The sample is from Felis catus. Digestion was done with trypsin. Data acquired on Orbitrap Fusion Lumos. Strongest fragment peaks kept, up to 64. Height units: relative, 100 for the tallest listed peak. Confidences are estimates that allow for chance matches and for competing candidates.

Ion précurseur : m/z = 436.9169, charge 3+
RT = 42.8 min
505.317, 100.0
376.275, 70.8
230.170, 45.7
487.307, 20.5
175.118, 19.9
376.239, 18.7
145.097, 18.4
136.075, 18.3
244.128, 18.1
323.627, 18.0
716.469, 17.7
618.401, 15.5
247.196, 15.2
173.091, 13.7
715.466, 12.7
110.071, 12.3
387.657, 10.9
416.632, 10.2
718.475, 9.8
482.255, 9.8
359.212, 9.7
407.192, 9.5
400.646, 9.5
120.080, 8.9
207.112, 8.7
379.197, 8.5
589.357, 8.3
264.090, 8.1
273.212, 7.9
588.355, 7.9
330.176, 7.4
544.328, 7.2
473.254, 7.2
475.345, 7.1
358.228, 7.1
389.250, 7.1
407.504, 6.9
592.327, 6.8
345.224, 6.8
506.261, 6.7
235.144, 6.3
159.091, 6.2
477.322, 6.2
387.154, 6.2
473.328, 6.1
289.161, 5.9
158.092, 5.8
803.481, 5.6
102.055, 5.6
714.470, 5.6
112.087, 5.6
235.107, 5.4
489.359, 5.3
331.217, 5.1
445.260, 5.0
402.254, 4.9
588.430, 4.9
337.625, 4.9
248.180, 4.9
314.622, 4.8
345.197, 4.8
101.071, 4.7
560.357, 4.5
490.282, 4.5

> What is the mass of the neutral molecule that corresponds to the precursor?
That works out to 1307.729 Da: (m/z − 1.00728) × 3.

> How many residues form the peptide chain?
Length: 10 residues.

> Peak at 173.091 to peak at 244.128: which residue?
That is a gap of 71.037, so it matches alanine (A) (residue mass 71.037).

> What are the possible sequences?
TAAYVNAIEK(+229.16) 99%

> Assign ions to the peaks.
imm(E): 102.055
imm(Y): 136.075
a2: 145.097
b2: 173.091
cleaved tag: 230.170
b3: 244.128
y4^2: 345.224
y1: 376.275
a4: 379.197
b4: 407.192
y2-H2O: 487.307
y2: 505.317
b5: 506.261
y3: 618.401
y5: 803.481

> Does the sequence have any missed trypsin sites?
No missed sites.

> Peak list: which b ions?
b2, b3, b4 and b5.

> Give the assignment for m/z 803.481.
For m/z 803.481, the assignment is y5: the last 5 residues (NAIEK), charge 1+.